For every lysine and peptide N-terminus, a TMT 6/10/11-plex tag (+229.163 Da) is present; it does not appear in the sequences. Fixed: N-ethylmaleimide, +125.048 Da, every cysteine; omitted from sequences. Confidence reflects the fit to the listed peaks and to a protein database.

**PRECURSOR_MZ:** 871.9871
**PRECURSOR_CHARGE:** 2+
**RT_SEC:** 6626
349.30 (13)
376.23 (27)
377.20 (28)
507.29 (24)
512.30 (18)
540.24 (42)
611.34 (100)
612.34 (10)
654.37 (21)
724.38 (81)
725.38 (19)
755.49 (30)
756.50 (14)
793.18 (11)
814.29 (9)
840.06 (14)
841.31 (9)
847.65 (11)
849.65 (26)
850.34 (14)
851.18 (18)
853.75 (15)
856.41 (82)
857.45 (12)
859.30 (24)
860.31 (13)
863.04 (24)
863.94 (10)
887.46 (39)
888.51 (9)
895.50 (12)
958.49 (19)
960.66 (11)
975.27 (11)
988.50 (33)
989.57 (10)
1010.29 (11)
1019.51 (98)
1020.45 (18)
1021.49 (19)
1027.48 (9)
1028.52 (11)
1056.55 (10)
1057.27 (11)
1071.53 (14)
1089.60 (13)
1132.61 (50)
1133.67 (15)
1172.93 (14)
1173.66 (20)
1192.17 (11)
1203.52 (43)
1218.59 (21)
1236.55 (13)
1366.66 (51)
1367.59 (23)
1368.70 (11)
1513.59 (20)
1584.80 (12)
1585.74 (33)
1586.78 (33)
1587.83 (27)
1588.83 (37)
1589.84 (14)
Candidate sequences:
  FYALYTTFMK: almost certain, 99%
Formula: C80[13C]8H129N13[15N]2O19S
Calculated mass: 1741.9519 Da
Intensity explained: 64%
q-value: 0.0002
Protein's organism: Mus musculus
Measured neutral mass: 1741.960 Da
Order not fixed by the main ion series: none
Ions assigned:
y1 376.23
y2 507.29
y3 654.37
y4 755.49
y5 856.41
y6 1019.51
y7 1132.61
y8 1203.52
y9 1366.66
b1 377.20
b2 540.24
b3 611.34
b4 724.38
b5 887.46
b6 988.50
b7 1089.60
b8 1236.55
b7-H2O 1071.53
b8-H2O 1218.59
a1 349.30
a2 512.30
p-H2O(2+) 863.04
b3 iso1 612.34
b4 iso1 725.38
y4 iso1 756.50
y5 iso1 857.45
b5 iso1 888.51
b6 iso1 989.57
y6 iso1 1020.45
y7 iso1 1133.67

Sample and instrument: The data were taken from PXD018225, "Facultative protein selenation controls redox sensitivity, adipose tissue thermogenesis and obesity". This sample is of Mus musculus origin. The proteins underwent trypsin digestion. Fragmentation was carried out by CID, with LTQ Orbitrap Velos as the instrument. Low-resolution MS/MS; allow 0.5 m/z on fragment masses.